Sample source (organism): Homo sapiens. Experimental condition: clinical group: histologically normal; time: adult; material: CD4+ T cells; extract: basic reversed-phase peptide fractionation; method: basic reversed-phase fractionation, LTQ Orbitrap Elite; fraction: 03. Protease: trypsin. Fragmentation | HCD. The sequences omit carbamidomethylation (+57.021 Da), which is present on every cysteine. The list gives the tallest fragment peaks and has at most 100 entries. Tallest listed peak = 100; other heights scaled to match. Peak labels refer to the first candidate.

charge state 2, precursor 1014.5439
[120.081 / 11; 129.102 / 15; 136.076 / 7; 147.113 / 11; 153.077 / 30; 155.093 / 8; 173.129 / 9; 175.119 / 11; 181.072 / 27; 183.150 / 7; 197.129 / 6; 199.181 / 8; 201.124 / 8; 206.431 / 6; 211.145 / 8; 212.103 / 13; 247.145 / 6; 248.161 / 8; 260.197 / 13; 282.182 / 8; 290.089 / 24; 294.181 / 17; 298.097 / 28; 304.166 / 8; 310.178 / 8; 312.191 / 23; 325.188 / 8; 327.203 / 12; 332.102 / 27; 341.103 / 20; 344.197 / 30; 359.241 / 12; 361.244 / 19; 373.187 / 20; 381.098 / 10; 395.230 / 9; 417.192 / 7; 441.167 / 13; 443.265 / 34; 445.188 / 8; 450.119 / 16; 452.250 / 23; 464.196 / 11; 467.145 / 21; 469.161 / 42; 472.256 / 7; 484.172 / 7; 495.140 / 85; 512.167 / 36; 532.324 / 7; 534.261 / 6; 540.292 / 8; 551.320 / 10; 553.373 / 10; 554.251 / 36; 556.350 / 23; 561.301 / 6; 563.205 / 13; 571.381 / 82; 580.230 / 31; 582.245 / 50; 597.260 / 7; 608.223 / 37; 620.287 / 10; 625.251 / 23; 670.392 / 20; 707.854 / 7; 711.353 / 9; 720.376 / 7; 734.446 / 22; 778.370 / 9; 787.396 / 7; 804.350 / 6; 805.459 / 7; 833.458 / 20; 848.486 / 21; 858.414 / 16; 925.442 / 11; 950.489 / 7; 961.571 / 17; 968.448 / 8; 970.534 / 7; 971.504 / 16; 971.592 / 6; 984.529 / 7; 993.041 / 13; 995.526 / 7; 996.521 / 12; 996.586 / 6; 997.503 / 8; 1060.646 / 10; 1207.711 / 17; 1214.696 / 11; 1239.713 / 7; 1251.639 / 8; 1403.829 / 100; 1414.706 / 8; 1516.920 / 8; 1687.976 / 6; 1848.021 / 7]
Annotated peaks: immonium F (120.08); y1-H2O (129.10); immonium Y (136.08); y1 (147.11); a1 (153.08); b1 (181.07); y2 (260.20); internal-PLT-H2O (294.18); internal-PLT (312.19); internal-NIP (325.19); internal-VIN (327.20); internal-CGN (332.10); b2 (341.10); internal-PVF (344.20); y3 (361.24); internal-PVFV (443.27); internal-CGNI (445.19); a4 (484.17); b4-NH3 (495.14); b4 (512.17); b9^2 (534.26); y5-H2O (553.37); internal-PVFVI (556.35); y5 (571.38); a5 (597.26); b5-NH3 (608.22); b5 (625.25); internal-PVFVIN (670.39); y6 (734.45); b7-NH3 (804.35); y7 (848.49); y8 (961.57); b8 (968.45); y9 (1060.65); y10 (1207.71); y12 (1403.83); y13 (1516.92); y15 (1687.98); y16 (1848.02)
ID: [Carbamyl]-HCGNIPVFVINYPLTLK
P(correct): 0.99
PTMs: carbamylation on the N-terminus | Formula: C94H146N24O24S | Cleavages seen: 13 of 16 | Protein: Asparaginyl-tRNA synthetase (NARS2, Q96I59) | Taxon: Homo sapiens | Precursor neutral mass: 2027.073 Da | Order not fixed by the main ion series: G3-N4, P6-V7, P13-L14